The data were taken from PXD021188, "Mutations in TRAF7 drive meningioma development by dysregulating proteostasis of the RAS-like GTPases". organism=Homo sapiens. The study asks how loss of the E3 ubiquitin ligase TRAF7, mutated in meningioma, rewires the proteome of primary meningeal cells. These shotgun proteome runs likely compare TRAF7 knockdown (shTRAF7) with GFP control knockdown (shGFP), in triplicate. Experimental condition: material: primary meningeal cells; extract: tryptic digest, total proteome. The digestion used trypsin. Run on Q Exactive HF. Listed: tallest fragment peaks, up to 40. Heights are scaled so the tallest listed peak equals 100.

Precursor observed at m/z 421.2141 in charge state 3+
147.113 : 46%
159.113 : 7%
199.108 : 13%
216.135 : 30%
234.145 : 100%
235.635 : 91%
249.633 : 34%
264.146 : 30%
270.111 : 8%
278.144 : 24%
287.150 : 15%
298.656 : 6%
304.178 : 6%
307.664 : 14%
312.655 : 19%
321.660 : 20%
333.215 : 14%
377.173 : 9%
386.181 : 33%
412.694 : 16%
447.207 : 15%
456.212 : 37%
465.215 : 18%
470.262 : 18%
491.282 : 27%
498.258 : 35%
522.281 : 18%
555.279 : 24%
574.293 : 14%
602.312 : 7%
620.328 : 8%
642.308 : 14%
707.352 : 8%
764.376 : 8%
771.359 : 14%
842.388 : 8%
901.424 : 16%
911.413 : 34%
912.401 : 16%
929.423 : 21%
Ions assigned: 147.113: y1, 216.135: y2-H2O, 234.145: y2, 249.633: b4(2+), 278.144: b5(2+), 287.150: b2-NH3, 304.178: b2, 312.655: b6-H2O(2+), 321.660: b6(2+), 333.215: y3, 377.173: b7-H2O(2+), 386.181: b7(2+), 412.694: b8-H2O(2+), 456.212: b9-H2O(2+), 465.215: b9(2+), 470.262: a4, 491.282: y5, 498.258: b4, 555.279: b5, 602.312: y6-H2O, 620.328: y6, 642.308: b6, 707.352: y7, 764.376: y8, 771.359: b7, 842.388: b8, 901.424: a9, 911.413: b9-H2O, 912.401: b9-NH3, 929.423: b9
Interpretation: FRGHGSEASVSK
Confidence: 0.99
Lower-ranked matches: n/a
Modifications: none
Chemical formula: C53H84N18O18
Calculated mass: 1260.6211 Da
Mass error: -0.5 ppm
Matched intensity: 76%
Cleavages seen: 9 of 11
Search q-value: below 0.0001
Taxon: Homo sapiens
Neutral mass: 1260.620 Da
Residues whose order the peaks leave open: F1-R2, G3-H4